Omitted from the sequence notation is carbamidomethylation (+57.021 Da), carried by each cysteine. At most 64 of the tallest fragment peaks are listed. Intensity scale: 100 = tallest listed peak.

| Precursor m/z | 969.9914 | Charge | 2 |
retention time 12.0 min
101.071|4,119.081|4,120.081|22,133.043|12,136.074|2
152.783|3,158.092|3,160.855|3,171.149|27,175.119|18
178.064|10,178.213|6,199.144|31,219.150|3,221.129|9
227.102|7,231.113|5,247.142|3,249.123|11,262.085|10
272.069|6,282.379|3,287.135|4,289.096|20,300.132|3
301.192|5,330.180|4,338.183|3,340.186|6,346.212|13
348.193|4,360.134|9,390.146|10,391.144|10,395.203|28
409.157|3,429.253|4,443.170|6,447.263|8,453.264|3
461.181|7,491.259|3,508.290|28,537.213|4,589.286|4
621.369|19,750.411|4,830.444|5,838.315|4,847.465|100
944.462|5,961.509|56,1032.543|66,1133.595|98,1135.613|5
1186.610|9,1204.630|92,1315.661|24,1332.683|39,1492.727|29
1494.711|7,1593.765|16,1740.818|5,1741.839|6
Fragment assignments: 101.07 (Imm-Q) | 120.08 (Imm-F) | 133.04 (Imm-C(cam)) | 136.07 (Imm-Y) | 158.09 (y1-NH3) | 171.15 (a2) | 175.12 (y1) | 199.14 (b2) | 219.15 (int. VF-CO) | 221.13 (int. FT-CO) | 227.10 (int. PE) | 231.11 (int. FT-H2O) | 247.14 (int. VF) | 249.12 (int. FT) | 262.09 (int. TC) | 287.14 (int. TAN) | 289.10 (int. CQ) | 330.18 (int. VFT-H2O) | 338.18 (y2) | 340.19 (int. PEI) | 346.21 (b3) | 348.19 (int. VFT) | 360.13 (int. CQA) | 390.15 (int. TCQ) | 395.20 (y3) | 429.25 (b4-H2O) | 447.26 (b4) | 461.18 (int. TCQA) | 491.26 (y4-NH3) | 508.29 (y4) | 537.21 (int. FTCQ) | 589.29 (b5-H2O) | 621.37 (y5) | 750.41 (y6) | 830.44 (y7-NH3) | 847.47 (y7) | 961.51 (y8) | 1032.54 (y9) | 1133.60 (y10) | 1186.61 (y11-H2O) | 1204.63 (y11) | 1315.66 (y12-NH3) | 1332.68 (y12) | 1492.73 (y13) | 1593.77 (y14) | 1740.82 (y15)
Call: VVFTCQATANPEILGYR
Match confidence: 0.99
Lower-ranked matches: none
Modifications: only the fixed ones | Molecular formula: C86H135N23O26S | Calculated monoisotopic mass: 1937.9669 Da | Mass error: +0.7 ppm | Matched intensity: 91% | Backbone bonds with an ion: 15 of 16 | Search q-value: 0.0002 | Precursor neutral mass: 1937.968 Da | Order taken from the database: none

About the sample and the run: The enzyme used for digestion was trypsin. Instrument for these spectra: Orbitrap Fusion Lumos.